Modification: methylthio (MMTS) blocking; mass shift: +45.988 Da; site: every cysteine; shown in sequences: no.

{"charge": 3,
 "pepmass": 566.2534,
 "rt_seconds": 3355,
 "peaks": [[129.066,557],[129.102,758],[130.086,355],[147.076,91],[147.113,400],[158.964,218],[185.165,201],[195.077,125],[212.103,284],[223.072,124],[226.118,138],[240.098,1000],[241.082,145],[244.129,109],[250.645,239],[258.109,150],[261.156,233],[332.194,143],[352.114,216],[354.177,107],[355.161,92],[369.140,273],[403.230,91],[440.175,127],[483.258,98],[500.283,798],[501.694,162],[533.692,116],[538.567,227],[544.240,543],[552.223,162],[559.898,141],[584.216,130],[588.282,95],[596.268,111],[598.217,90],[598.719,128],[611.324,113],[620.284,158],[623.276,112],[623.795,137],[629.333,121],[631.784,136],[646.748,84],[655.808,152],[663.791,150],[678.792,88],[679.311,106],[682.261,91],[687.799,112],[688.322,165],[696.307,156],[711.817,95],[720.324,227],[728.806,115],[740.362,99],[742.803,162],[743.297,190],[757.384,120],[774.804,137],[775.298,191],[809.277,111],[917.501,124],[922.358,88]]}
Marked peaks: 129.102 -> y1-H2O | 130.086 -> y1-NH3 | 147.113 -> y1 | 240.098 -> b2-H2O | 241.082 -> b2-NH3 | 244.129 -> y2-NH3 | 250.645 -> y5^2+ | 258.109 -> b2 | 261.156 -> y2 | 332.194 -> y3 | 354.177 -> int. PAAN | 355.161 -> int. QEP | 369.140 -> b3-H2O | 403.230 -> y4 | 440.175 -> b4-H2O | 483.258 -> y5-NH3 | 500.283 -> y5 | 620.284 -> y11^2+ | 655.808 -> y12^2+ | 711.817 -> y13-NH3^2+ | 720.324 -> y13^2+ | 740.362 -> y7-NH3 | 757.384 -> y7 | 809.277 -> b7-H2O | 922.358 -> b8-H2O
Match: EQEAAM[Oxidation]EIQEPAANK plus a sodium ion in place of a proton (+21.982 Da), site not determined
Posterior probability: 90%
Measured neutral mass: 1695.738 Da

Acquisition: This one is from Homo sapiens. Conditions of this sample: strain: HEK293T; material: cells (anti-FLAG immunoprecipitate); time: 48 h after transfection. The proteins had been digested by trypsin. MS instrument: Q Exactive | fragmentation: HCD.